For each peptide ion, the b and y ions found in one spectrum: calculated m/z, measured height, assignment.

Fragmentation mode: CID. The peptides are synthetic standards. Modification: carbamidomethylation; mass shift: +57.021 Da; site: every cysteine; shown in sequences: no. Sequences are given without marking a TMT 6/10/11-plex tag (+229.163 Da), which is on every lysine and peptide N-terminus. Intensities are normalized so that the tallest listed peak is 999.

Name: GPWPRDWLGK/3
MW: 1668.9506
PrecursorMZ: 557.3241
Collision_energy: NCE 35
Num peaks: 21
188.642 10 y1++
273.694 21 y3++
287.192 83 b1
376.276 104 y1
384.244 10 b2
412.242 208 b5++
433.297 749 y2
469.756 999 b6++
502.298 21 y6++
546.381 260 y3
550.824 125 y7++
562.796 31 b7++
570.324 323 b3
619.338 62 b8++
643.864 21 y8++
647.848 62 b9++
667.377 10 b4
692.390 187 y9++
732.461 406 y4
847.488 156 y5
938.505 42 b6

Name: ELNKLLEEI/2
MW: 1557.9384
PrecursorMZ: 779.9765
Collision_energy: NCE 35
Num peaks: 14
359.213 60 b1
472.297 180 b2
528.845 300 b5++
585.387 320 b6++
586.340 170 b3
649.908 849 b7++
714.429 999 b8++
943.598 30 b4
973.613 30 y6
1056.682 30 b5
1087.656 50 y7
1169.766 20 b6
1200.740 60 y8
1298.808 10 b7

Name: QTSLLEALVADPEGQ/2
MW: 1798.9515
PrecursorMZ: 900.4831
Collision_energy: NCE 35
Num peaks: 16
430.193 509 y4
545.220 519 y5
546.308 100 b3
616.257 569 y6
659.393 50 b4
715.326 849 y7
772.477 100 b5
828.410 160 y8
972.556 180 b7
1028.490 60 y10
1085.640 999 b8
1141.573 30 y11
1184.709 959 b9
1254.658 40 y12
1255.746 649 b10
1370.773 440 b11

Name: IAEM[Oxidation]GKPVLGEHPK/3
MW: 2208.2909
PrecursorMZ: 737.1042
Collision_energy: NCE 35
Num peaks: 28
305.697 30 y3++
343.254 120 b1
376.276 170 y1
398.729 10 y5++
414.291 60 b2
455.271 60 y6++
473.328 999 y2
543.334 170 b3
552.828 370 b6++
601.354 30 b7++
610.387 190 y3
650.889 160 b8++
690.369 50 b4
707.431 210 b9++
739.430 10 y4
760.472 120 y10++
796.451 230 y5
800.463 330 b11++
833.989 60 y11++
868.992 599 b12++
898.511 60 y12++
909.536 150 y6
917.518 30 b13++
934.029 240 y13++
1008.604 30 y7
1104.649 50 b6
1105.657 260 y8
1300.770 20 b8

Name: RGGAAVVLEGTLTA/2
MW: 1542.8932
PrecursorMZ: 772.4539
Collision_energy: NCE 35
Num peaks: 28
304.187 10 y3
386.271 40 b1
420.766 150 b7++
443.293 50 b2
462.256 40 y5
477.308 170 b8++
500.314 30 b3
541.830 699 b9++
570.340 220 b10++
571.351 160 b4
591.298 40 y6
620.864 729 b11++
642.388 110 b5
677.406 999 b12++
704.383 160 y7
727.930 719 b13++
741.457 519 b6
803.451 50 y8
840.525 280 b7
902.519 20 y9
953.609 260 b8
973.556 30 y10
1044.594 20 y11
1082.652 230 b9
1101.615 20 y12
1139.673 70 b10
1240.721 90 b11
1353.805 80 b12

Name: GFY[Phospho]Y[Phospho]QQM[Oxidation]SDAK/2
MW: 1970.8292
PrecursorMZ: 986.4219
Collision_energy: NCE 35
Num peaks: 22
287.192 10 b1
376.276 220 y1
434.260 70 b2
447.313 999 y2
562.340 100 y3
648.281 10 y8++
649.372 240 y4
677.290 70 b3
796.407 90 y5
843.330 40 y10++
920.319 160 b4
924.466 100 y6
1048.378 210 b5
1052.524 40 y7
1176.437 230 b6
1295.554 40 y8
1323.472 120 b7
1410.504 30 b8
1525.531 490 b9
1538.584 30 y9
1596.568 120 b10
1685.652 30 y10

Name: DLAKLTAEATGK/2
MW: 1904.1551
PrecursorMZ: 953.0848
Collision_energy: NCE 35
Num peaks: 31
345.197 80 b1
376.276 100 y1
433.297 80 y2
458.281 50 b2
529.318 30 b3
534.345 80 y3
550.858 10 b6++
586.376 130 b7++
605.382 170 y4
650.897 50 b8++
686.416 30 b9++
688.929 80 y9++
724.448 60 y10++
734.425 80 y5
736.940 30 b10++
765.451 20 b11++
780.990 999 y11++
805.462 140 y6
886.576 160 b4
906.509 220 y7
999.660 120 b5
1019.593 130 y8
1100.708 70 b6
1171.745 70 b7
1300.788 140 b8
1371.825 60 b9
1376.851 40 y9
1447.888 30 y10
1472.872 30 b10
1529.894 40 b11
1560.973 30 y11

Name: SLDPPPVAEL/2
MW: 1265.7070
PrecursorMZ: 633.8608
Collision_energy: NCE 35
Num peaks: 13
261.145 73 y2
332.182 132 y3
430.286 59 b2
431.250 44 y4
528.303 29 y5
545.313 999 b3
642.366 59 b4
722.408 661 y7
739.419 44 b5
837.435 44 y8
935.540 514 b7
1006.577 455 b8
1135.620 29 b9

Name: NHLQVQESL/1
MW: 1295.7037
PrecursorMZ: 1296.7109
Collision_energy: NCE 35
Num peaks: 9
481.272 230 b2
594.356 410 b3
703.362 10 y6
722.415 889 b4
821.483 829 b5
949.542 659 b6
953.505 180 y8
1078.584 999 b7
1165.616 350 b8

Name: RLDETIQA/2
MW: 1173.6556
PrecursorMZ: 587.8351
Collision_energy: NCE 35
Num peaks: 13
218.114 30 y2
331.198 10 y3
372.216 50 b4++
386.271 20 b1
422.740 70 b5++
479.282 190 b6++
499.355 10 b2
543.311 999 b7++
561.288 20 y5
614.382 170 b3
743.425 30 b4
844.473 40 b5
957.557 160 b6

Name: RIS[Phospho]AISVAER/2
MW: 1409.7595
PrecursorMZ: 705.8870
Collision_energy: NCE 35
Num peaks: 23
304.162 30 y2
373.214 10 y7++
375.199 120 y3
386.271 190 b1
425.741 10 b5++
469.257 10 b6++
474.267 210 y4
499.355 200 b2
513.255 20 y9++
518.791 140 b7++
561.299 240 y5
618.831 100 b9++
666.354 999 b3
674.383 350 y6
737.391 30 b4
745.420 420 y7
850.475 170 b5
912.419 150 y8
937.507 40 b6
1025.503 70 y9
1036.575 30 b7
1107.612 40 b8
1236.655 210 b9

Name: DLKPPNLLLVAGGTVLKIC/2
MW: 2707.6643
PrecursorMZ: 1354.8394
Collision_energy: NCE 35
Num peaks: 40
458.281 30 b2
649.390 110 y3
731.974 70 b9++
762.474 100 y4
781.508 60 b10++
815.539 999 b3
817.026 250 b11++
845.537 20 b12++
861.543 50 y5
874.048 20 b13++
899.047 50 y15++
912.592 40 b4
924.572 20 b14++
947.573 90 y16++
962.591 40 y6
1019.612 70 y7
1030.648 20 b16++
1076.634 280 y8
1123.688 70 b6
1126.202 70 y17++
1147.671 390 y9
1182.745 210 y18++
1209.277 460 b17++
1236.772 110 b7
1246.739 220 y10
1265.819 280 b18++
1349.856 20 b8
1359.823 120 y11
1462.940 200 b9
1472.907 110 y12
1562.008 250 b10
1585.991 70 y13
1633.045 140 b11
1690.067 40 b12
1700.034 50 y14
1747.088 20 b13
1797.087 80 y15
1848.136 30 b14
1894.140 929 y16
1947.204 40 b15

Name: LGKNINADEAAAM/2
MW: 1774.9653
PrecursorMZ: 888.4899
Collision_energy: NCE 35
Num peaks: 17
343.254 20 b1
549.855 90 b6++
585.374 70 b7++
607.239 10 y6
642.887 649 b8++
707.409 430 b9++
742.927 919 b10++
757.534 20 b3
778.446 999 b11++
813.964 999 b12++
871.577 20 b4
984.661 30 b5
1098.703 30 b6
1169.741 20 b7
1284.768 30 b8
1413.810 10 b9
1433.726 20 y12

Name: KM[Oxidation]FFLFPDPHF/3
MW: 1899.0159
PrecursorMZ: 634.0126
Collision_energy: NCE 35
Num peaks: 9
303.145 20 y2
400.198 200 y3
571.346 10 b5++
612.278 20 y5
644.880 40 b6++
657.305 10 y10++
693.406 30 b7++
750.920 999 b8++
799.446 80 b9++